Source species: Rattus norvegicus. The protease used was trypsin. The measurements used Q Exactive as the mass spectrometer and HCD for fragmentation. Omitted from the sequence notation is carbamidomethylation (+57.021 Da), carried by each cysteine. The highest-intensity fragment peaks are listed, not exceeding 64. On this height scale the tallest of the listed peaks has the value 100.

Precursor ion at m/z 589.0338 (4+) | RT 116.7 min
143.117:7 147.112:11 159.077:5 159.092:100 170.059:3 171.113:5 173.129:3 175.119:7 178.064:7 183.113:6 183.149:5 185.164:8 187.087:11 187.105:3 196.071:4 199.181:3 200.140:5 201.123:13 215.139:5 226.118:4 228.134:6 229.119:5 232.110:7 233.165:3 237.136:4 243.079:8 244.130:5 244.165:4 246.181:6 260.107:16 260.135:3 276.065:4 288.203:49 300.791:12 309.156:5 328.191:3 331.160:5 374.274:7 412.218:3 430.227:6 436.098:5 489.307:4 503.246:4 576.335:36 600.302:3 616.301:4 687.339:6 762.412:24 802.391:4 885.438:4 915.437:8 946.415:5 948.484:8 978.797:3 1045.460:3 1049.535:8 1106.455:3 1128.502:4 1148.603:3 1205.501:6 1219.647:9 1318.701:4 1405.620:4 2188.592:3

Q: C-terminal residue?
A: That is lysine (K).

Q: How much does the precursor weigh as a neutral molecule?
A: First m/z − 1.00728, then × 4: 2352.106 Da.

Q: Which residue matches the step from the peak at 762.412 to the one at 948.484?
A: Observed 186.072, residue mass 186.079, matched to tryptophan (W).

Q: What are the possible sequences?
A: VCCDYSLHVAVTWWSDKVK
Est. probability: 0.99
Lower-ranked matches: -

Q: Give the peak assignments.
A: 147.112: y1, 246.181: y2, 374.274: y3, 489.307: y4, 576.335: y5, 762.412: y6, 948.484: y7, 1049.535: y8, 1148.603: y9, 1219.647: y10, 1318.701: y11, 260.107: b2, 1205.501: b10, 1405.620: b12, 1045.460: b17-18^2+, 232.110: a2, 143.117: internal VA-28, 171.113: internal VA, 173.129: internal SL-28, 183.113: internal SL-18, 201.123: internal SL, 237.136: internal HV, 244.130: internal DK, 276.065: internal CD, 331.160: internal SDK, 430.227: internal SDKV, 436.098: internal CCD, 159.092: Imm-W

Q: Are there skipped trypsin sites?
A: 1, namely after K17.